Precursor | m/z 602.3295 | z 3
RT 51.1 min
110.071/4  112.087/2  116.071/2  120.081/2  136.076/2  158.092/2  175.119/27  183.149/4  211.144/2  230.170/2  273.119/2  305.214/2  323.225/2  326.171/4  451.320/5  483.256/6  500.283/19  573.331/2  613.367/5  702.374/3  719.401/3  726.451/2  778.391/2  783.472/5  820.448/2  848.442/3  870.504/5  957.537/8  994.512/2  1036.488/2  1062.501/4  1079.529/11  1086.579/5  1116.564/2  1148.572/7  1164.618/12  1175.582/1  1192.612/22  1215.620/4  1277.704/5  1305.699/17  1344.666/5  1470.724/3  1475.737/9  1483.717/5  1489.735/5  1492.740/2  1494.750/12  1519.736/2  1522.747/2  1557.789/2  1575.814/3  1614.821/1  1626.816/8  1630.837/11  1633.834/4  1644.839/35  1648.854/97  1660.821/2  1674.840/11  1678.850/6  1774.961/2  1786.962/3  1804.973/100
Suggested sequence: (tmtpro)-REEESSGLLPIDR - 0.99
Elemental formula: C70[13C]7H130N20[15N]2O27; Precursor error: +0.9 ppm; Intensity explained: 52%; Measured neutral mass: 1803.967 Da
Matched peaks:
- 112.087: R-NH3 immonium
- 158.092: y1-NH3
- 175.119: y1
- 273.119: y2-NH3
- 305.214: whole tag
- 326.171: int(PID)
- 483.256: y4-NH3
- 500.283: y4
- 573.331: b2-NH3
- 613.367: y5
- 702.374: b3-NH3
- 719.401: b3
- 726.451: y6
- 783.472: y7
- 820.448: a4
- 848.442: b4
- 870.504: y8
- 957.537: y9
- 1062.501: b7-NH3
- 1079.529: b7
- 1086.579: y10
- 1164.618: a8
- 1175.582: b8-NH3
- 1192.612: b8
- 1215.620: y11
- 1277.704: a9
- 1305.699: b9
- 1344.666: y12
- 1804.973: parent

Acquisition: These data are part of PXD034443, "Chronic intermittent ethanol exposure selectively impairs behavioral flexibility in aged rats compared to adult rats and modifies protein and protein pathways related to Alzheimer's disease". Taxon: Rattus norvegicus. The protease here was trypsin. Spectra were acquired on Q Exactive HF.